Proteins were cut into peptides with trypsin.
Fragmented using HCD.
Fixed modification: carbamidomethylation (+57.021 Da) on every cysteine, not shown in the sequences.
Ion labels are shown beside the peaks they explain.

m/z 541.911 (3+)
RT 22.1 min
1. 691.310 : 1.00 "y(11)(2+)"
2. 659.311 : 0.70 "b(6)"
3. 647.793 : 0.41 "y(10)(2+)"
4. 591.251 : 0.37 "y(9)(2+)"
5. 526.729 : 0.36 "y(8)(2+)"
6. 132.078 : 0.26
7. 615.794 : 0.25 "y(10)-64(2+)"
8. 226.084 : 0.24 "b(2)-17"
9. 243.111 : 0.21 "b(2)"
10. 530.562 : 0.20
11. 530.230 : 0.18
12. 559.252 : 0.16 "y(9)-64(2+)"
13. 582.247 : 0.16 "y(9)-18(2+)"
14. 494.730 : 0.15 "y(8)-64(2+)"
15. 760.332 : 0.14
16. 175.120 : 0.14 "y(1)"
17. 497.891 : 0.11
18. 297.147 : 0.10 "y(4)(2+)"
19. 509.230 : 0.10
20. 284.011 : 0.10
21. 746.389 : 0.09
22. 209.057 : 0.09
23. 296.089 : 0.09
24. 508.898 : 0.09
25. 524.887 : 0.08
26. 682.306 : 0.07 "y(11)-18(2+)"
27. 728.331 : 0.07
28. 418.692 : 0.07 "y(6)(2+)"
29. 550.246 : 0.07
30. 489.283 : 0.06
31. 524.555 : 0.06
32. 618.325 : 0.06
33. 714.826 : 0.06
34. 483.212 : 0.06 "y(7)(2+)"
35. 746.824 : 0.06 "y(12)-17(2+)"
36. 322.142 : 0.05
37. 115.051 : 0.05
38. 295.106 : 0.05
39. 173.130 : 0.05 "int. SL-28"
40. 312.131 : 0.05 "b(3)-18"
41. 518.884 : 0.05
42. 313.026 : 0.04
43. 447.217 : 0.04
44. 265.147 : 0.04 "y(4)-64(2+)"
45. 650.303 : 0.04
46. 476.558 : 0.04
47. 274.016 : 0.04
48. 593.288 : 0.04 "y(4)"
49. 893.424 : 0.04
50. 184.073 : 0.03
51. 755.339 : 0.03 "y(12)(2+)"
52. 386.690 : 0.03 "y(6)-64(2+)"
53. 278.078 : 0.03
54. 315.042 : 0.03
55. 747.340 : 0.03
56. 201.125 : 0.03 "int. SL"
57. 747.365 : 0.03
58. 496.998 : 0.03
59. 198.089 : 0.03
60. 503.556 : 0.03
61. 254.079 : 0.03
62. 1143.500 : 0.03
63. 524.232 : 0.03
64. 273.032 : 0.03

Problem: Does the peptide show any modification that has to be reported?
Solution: Yes, it is modified: oxidation on M10.

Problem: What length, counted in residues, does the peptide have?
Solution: It has 13 residues.

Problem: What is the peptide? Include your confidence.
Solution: NQSLESEQDM(+15.99)RDR
Posterior probability: 99%
Runners-up: none

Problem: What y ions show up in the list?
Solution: y1, y4, y6, y7, y8, y9, y10, y11 and y12.

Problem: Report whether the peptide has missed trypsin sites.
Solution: Yes; the enzyme missed 1, after R11.

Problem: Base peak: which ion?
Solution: At m/z 691.310: y(11)(2+), corresponding to the last 11 residues (SLESEQDMRDR), charge 2+.